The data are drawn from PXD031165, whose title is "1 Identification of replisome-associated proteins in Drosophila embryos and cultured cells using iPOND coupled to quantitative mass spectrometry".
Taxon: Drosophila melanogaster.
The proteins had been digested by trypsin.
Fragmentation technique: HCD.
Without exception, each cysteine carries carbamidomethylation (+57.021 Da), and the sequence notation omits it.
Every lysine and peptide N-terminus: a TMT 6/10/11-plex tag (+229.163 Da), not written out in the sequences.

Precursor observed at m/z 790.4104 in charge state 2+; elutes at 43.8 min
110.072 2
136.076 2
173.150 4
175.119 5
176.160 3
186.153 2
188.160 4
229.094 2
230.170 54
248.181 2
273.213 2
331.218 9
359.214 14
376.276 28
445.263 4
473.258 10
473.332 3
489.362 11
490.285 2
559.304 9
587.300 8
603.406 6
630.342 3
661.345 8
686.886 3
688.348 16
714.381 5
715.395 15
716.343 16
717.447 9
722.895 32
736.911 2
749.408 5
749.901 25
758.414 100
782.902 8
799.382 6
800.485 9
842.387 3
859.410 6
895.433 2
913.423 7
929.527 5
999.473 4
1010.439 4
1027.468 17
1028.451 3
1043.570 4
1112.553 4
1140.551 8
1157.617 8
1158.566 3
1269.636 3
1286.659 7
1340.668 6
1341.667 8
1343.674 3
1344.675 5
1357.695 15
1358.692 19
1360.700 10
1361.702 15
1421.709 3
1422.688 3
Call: ENNEM(+15.99)NNIK
Posterior probability: 99%
Other contenders: none in contention
Bonds covered: 8 of 8; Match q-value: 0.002; From protein: Aconitate hydratase, mitochondrial (mAcon1, Q9VIE8); Taxon: Drosophila melanogaster; Cleavage: one end was not made by the enzyme; Stretches of unproven order: none
Fragment ions: intact tag 230.170; a1 331.218; b1 359.214; y1 376.276; a2 445.263; b2 473.258; y2 489.362; a3 559.304; b3 587.300; y3 603.406; a4 688.348; b4 716.343; y4 717.447; precursor-CH4SO²⁺ 758.414; b5-CH4SO 799.382; y5-CH4SO 800.485; b6-CH4SO 913.423; y6-CH4SO 929.527; b7-CH4SO 1027.468; y7-CH4SO 1043.570; b8-CH4SO 1140.551; y8-CH4SO 1157.617